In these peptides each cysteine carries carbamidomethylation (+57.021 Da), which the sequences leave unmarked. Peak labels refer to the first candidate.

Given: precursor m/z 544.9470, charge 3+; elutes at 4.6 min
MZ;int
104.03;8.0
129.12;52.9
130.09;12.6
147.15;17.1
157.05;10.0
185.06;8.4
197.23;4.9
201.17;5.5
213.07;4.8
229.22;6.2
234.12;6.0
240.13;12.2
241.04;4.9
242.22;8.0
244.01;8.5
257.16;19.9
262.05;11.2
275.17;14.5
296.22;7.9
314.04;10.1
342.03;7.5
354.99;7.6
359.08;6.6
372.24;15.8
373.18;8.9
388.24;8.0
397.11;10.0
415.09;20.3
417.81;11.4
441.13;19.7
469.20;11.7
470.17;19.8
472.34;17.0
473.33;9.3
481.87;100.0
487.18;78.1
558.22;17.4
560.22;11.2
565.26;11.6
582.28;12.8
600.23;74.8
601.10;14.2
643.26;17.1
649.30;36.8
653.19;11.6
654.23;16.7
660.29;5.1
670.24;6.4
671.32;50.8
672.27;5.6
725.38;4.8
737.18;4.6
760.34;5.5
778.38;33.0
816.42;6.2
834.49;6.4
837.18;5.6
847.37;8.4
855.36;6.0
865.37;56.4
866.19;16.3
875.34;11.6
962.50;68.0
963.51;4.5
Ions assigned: {"147.15": "y1 +K", "275.17": "y2 +K", "388.24": "y3 +L", "649.30": "y5 +TC", "778.38": "y6 +E", "865.37": "y7 +S", "962.50": "y8 +P", "481.87": "y8^2+", "257.16": "b2 +KQ", "372.24": "b3 +D", "487.18": "b4 +D", "244.01": "b4^2+", "600.23": "b5 +L", "671.32": "b6 +A", "855.36": "b8 +PS", "760.34": "y6-H2O", "847.37": "y7-H2O", "240.13": "b2-NH3", "469.20": "b4-H2O", "470.17": "b4-NH3", "582.28": "b5-H2O", "654.23": "b6-NH3", "229.22": "a2", "643.26": "a6", "129.12": "y1-H2O or b2^2+", "601.10": "b5 13C", "672.27": "b6 13C", "866.19": "y7 13C", "963.51": "y8 13C"}
What it could be:
- KQDDLAPSETCLKK (99%)
Chemical formula: C68H117N19O25S | Monoisotopic mass: 1631.8189 Da | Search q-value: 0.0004 | Order not shown by the fragments: K1-Q2, T10-C11

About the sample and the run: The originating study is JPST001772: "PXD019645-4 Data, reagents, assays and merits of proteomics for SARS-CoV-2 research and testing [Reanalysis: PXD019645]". The protease used was trypsin. Spectrometer: Orbitrap Fusion Lumos. Fragments were measured at unit resolution, so match them within 0.5 m/z.